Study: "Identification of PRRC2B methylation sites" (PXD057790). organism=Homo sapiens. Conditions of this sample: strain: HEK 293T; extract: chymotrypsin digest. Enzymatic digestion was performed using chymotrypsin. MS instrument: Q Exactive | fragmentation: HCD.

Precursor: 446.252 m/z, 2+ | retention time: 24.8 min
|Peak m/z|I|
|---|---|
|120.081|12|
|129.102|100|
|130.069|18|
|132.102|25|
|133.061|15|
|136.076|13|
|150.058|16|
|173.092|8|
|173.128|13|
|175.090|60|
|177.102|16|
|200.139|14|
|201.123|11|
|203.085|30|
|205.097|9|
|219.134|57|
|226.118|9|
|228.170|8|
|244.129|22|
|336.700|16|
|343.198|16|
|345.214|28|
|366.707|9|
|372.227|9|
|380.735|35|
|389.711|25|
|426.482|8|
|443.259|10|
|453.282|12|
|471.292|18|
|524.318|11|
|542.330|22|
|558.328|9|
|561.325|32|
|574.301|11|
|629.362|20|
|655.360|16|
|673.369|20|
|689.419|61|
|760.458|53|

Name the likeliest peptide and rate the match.
* MAKDKVSL: 99%

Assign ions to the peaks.
* 689.42 = y6
* 175.09 = a2
* 219.13 = y2
* 760.46 = y7
* 380.74 = y7²⁺
* 561.33 = y5
* 203.09 = b2
* 345.21 = y6²⁺
* 132.10 = y1
* 244.13 = int. KD
* 673.37 = b6
* 471.29 = int. KDKV
* 336.70 = y6-NH3²⁺
* 655.36 = b6-H2O
* 343.20 = int. DKV
* 200.14 = int. AK
* 574.30 = b5
* 201.12 = y2-H2O
* 443.26 = int. AKDK
* 372.23 = int. KDK
* 228.17 = int. KV

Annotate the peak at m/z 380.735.
You are looking at y7²⁺ at m/z 380.735, which corresponds to the last 7 residues (AKDKVSL), charge 2+.